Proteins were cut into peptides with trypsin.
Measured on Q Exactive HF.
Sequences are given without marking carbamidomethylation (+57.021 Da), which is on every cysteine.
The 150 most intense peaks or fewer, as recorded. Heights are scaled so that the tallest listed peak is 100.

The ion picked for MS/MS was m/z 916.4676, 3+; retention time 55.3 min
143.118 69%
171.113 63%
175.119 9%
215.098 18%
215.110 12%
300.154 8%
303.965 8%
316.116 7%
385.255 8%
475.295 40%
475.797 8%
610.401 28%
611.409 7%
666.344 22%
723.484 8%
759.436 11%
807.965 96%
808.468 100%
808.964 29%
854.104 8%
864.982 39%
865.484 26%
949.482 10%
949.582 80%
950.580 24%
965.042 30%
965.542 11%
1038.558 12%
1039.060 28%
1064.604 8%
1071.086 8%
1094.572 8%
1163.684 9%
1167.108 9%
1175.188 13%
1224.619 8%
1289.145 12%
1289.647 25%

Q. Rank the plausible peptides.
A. AVEDEQM[Oxidation]TVNPPEKVDPELPKPLR
Conf.: 0.99
Other possibilities: none in contention

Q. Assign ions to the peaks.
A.
- 808.468: y14 2+ M+1
- 807.965: y14 2+
- 949.582: y8
- 143.118: a2
- 171.113: b2
- 475.295: y8 2+
- 864.982: y15 2+
- 965.042: y17 2+
- 808.964: y14 2+ M+2
- 1039.060: y18 2+ M+1
- 610.401: y5
- 865.484: y15 2+ M+1
- 1289.647: y22 2+ M+1
- 950.580: y8 M+1
- 666.344: internal-PPEKVD
- 1289.145: y22 2+
- 1038.558: y18 2+
- 965.542: y17 2+ M+1
- 759.436: y13 2+
- 1163.684: y10
- 1167.108: y20 2+
- 175.119: y1
- 475.797: y8 2+ M+1
- 385.255: y3
- 1224.619: y21 2+
- 1064.604: y9
- 723.484: y6
- 300.154: b3
- 611.409: y5 M+1